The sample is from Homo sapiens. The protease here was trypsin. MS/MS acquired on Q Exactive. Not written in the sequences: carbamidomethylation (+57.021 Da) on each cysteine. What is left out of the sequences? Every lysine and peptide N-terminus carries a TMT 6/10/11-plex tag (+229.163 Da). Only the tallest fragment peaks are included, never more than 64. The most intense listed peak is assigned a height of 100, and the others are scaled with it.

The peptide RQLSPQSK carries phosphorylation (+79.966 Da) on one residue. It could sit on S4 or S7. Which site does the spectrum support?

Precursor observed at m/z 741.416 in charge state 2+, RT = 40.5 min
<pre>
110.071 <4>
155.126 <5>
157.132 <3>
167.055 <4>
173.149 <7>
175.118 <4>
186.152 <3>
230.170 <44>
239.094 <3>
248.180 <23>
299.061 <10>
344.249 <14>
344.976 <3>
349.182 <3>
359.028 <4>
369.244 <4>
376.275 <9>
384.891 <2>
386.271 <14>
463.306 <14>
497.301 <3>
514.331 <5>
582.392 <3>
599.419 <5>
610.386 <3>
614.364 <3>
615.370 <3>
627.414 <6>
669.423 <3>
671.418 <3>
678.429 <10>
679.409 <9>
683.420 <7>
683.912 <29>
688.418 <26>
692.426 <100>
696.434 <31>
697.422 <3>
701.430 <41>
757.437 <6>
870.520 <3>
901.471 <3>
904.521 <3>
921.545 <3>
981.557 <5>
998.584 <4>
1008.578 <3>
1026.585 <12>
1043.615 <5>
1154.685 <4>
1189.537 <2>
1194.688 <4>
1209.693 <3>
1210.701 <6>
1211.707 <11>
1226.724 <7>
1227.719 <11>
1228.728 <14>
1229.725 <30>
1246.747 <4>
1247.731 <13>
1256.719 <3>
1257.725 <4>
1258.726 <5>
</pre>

Site = S4; peptide = RQLS[Phospho]PQSK. Checked against y2 at 463.306 and y4 at 688.418: S4 fits, no fit for S7.

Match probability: 99%
Fragment annotation: 230.170 is whole tag, 376.275 is y1, 386.271 is b1, 463.306 is y2, 497.301 is b2-NH3, 514.331 is b2, 599.419 is a3, 610.386 is b3-NH3, 627.414 is b3, 688.418 is y4, 692.426 is parent-H3PO4++, 696.434 is b4-H3PO4, 757.437 is y5-H3PO4, 870.520 is y6-H3PO4, 921.545 is b6-H3PO4, 998.584 is y7-H3PO4, 1008.578 is b7-H3PO4